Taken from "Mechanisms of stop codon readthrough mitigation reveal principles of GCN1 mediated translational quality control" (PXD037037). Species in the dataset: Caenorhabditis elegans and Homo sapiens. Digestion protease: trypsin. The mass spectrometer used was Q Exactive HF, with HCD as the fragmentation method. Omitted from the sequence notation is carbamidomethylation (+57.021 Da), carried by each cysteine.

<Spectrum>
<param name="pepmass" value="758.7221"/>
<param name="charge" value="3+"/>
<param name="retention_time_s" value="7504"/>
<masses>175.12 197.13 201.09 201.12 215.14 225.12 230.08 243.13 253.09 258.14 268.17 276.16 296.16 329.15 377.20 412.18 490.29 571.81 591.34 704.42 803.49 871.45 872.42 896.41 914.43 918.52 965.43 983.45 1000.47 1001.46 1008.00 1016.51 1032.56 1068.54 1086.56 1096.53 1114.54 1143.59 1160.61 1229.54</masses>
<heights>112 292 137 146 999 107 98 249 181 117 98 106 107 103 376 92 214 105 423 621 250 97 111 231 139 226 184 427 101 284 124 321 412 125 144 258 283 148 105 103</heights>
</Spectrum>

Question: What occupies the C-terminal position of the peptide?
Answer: Lysine, K.

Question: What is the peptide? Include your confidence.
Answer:
1. ELAEERADSLQNDVLTLTEK	0.99

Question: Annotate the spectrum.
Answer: 215.14 = a2; 704.42 = y6; 983.45 = b9-H2O; 591.34 = y5; 1032.56 = y9; 377.20 = y3; 1016.51 = y18++; 1001.46 = b9; 1114.54 = b10; 1096.53 = b10-H2O; 803.49 = y7; 243.13 = b2; 896.41 = b8-H2O; 918.52 = y8; 490.29 = y4; 1143.59 = y10-NH3; 201.12 = internal SL; 914.43 = b8; 201.09 = internal AE; 1008.00 = y18-NH3++; 258.14 = y2-H2O; 296.16 = b3-H2O; 225.12 = b2-H2O; 276.16 = y2; 1160.61 = y10; 571.81 = y10-H2O++; 329.15 = internal NDV; 230.08 = internal ND

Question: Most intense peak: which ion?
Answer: Ion a2 is the peak at m/z 215.14: the first 2 residues (EL), charge 1+, minus CO.

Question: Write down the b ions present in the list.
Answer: b2, b8, b9 and b10.